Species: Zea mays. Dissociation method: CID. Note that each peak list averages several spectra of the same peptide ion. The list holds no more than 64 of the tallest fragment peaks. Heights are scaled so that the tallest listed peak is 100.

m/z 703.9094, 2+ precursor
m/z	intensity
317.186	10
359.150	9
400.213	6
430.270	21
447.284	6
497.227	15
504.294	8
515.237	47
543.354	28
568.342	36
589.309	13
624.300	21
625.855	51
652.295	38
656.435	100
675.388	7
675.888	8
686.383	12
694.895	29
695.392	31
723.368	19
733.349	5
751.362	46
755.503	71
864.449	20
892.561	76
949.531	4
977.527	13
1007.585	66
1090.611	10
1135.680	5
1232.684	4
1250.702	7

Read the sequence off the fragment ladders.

The neutral mass is 1405.804 Da for the 2+ precursor at m/z 703.9094.

y series, C-terminal residue first, counted from water plus a proton (19.018):
y 317.186: +298.168 = an unresolved gap
y 430.270: +113.084 = L/I
y 543.354: +113.084 = L/I
y 656.435: +113.081 = L/I
y 755.503: +99.068 = V
y 892.561: +137.058 = H
y 1007.585: +115.024 = D
y 1135.680: +128.095 = K
y 1250.702: +115.022 = D
End of the y ladder to MH+: 156.11 = a gap (could be R, or G + V, in either order)

b series, reading in from the N-terminus, initial value a proton (1.007):
b 400.213: +399.206 = an unresolved gap
b 515.237: +115.024 = D
b 652.295: +137.058 = H
b 751.362: +99.067 = V
b 864.449: +113.087 = L/I
b 977.527: +113.078 = L/I
b 1090.611: +113.084 = L/I
b 1232.684: +142.073 = possibly A + A
Whole peptide (MH+, less water) minus the last b ion: 156.12 = R

From these steps alone: [156.11]DKDHVLLL[142.073]R. Each L may be isoleucine.

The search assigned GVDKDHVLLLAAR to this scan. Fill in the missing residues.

GV accounts for the 156.11 gap (calc. 156.090).
AA accounts for the 142.073 gap (calc. 142.074).
Whole peptide: calculated 1405.804 Da, measured 1405.804.

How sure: 99%
Peak identities: 317.186 is y3; 359.150 is internal DKD; 400.213 is b4; 430.270 is y4; 497.227 is b5-H2O; 504.294 is y9^2+; 515.237 is b5; 543.354 is y5; 568.342 is y10^2+; 624.300 is a6; 625.855 is y11^2+; 652.295 is b6; 656.435 is y6; 675.388 is y12^2+; 675.888 is y12^2+ iso1; 694.895 is parent-H2O^2+; 695.392 is parent-NH3^2+; 723.368 is a7; 733.349 is b7-H2O; 751.362 is b7; 755.503 is y7; 864.449 is b8; 892.561 is y8; 949.531 is a9; 977.527 is b9; 1007.585 is y9; 1090.611 is b10; 1135.680 is y10; 1232.684 is b12; 1250.702 is y11